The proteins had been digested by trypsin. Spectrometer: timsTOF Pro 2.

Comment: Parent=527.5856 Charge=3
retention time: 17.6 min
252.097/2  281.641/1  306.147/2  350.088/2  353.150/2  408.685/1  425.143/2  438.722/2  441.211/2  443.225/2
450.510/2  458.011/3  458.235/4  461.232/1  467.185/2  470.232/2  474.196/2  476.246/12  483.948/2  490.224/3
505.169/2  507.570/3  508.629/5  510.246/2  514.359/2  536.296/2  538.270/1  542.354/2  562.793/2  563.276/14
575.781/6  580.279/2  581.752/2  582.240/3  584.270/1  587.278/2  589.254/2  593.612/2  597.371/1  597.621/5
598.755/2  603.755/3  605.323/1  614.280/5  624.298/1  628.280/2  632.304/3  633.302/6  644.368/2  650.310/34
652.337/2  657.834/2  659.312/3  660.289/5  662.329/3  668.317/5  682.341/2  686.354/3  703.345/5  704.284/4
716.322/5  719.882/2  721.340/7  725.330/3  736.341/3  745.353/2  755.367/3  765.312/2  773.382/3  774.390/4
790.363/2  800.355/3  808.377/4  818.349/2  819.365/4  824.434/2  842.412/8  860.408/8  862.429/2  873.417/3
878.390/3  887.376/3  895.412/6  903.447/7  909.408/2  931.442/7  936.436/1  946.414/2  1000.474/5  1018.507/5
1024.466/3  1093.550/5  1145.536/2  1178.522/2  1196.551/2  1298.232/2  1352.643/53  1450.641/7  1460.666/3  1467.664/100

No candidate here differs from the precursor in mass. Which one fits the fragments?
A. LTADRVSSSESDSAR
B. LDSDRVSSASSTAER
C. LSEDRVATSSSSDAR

Choice B (LDSDRVSSASSTAER). Looking at matched b and y ions, we get 3 for A, 14 for B and 2 for C.

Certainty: secure, 99%
Explained peaks: 476.25 (y4), 563.28 (y5), 650.31 (y6), 721.34 (y7), 808.38 (y8), 895.41 (y9), 633.30 (y12(2+)), 1352.64 (y13), 1467.66 (y14), 587.28 (b5), 686.35 (b6), 773.38 (b7), 860.41 (b8), 931.44 (b9), 458.24 (y4-H2O), 632.30 (y6-H2O), 703.35 (y7-H2O), 790.36 (y8-H2O), 878.39 (y9-NH3), 624.30 (y12-H2O(2+)), 668.32 (y13-NH3(2+)), 1450.64 (y14-NH3), 725.33 (y14-H2O(2+)), 755.37 (b7-H2O), 842.41 (b8-H2O), 1000.47 (b10-H2O), 903.45 (a9), 474.20 (internal DSDR)